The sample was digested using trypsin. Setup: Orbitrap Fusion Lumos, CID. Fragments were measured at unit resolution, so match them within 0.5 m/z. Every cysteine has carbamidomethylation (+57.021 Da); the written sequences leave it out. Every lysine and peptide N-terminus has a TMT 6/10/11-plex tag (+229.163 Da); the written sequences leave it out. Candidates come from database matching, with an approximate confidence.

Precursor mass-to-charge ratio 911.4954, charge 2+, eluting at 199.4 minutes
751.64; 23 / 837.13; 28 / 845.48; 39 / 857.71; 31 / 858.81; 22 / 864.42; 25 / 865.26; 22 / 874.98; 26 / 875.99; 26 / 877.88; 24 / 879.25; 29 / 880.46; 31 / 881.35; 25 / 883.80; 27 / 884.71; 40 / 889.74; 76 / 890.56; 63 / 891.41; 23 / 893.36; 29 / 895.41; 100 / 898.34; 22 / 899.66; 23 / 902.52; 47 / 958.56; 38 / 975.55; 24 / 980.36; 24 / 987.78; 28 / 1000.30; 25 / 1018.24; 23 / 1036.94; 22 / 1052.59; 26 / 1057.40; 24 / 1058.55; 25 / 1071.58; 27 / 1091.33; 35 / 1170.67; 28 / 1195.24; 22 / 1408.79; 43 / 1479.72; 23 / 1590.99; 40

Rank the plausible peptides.
LASTENIIVASFDGR, confident, 99%

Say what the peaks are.
mz,ion
845.48,b6
864.42,y8
902.52,prec-H2O++
958.56,b7
1071.58,b8
1170.67,b9
1408.79,y13
1479.72,y14
1590.99,b13

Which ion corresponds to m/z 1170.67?
The peak at m/z 1170.67 belongs to b9, i.e. the first 9 residues (LASTENIIV), charge 1+.

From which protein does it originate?
Dipeptidyl peptidase 4 (Dpp4, P14740), residues 568 to 582.

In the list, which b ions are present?
b6, b7, b8, b9 and b13.

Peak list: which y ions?
y8, y13 and y14.